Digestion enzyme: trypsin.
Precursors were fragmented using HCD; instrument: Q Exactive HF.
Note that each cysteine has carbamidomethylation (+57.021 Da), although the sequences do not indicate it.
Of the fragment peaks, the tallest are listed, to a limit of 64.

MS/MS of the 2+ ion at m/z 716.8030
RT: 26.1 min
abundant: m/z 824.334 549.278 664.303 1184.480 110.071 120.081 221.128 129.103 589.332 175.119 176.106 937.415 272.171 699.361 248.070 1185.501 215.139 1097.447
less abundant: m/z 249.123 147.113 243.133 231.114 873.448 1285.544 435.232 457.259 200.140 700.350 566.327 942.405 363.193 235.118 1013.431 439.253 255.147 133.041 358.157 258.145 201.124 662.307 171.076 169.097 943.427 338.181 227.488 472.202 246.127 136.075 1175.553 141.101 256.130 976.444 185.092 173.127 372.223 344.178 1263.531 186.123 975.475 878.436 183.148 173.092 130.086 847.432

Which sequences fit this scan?
FTSCLCN[+0.9840]NYPR
Conf.: good

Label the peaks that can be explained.
m/z 175.119: y1+
m/z 272.171: y2+
m/z 435.232: y3+
m/z 549.278: y4+
m/z 664.303: y5+
m/z 824.334: y6+
m/z 937.415: y7+
m/z 1097.447: y8+
m/z 1184.480: y9+
m/z 249.123: b2+
m/z 255.147: y2-NH3+
m/z 231.114: b2-H2O+
m/z 221.128: a2+
m/z 248.070: int(SC)
m/z 120.081: immonium F
m/z 133.041: immonium C(cam)
m/z 136.075: immonium Y

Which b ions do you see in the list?
b2.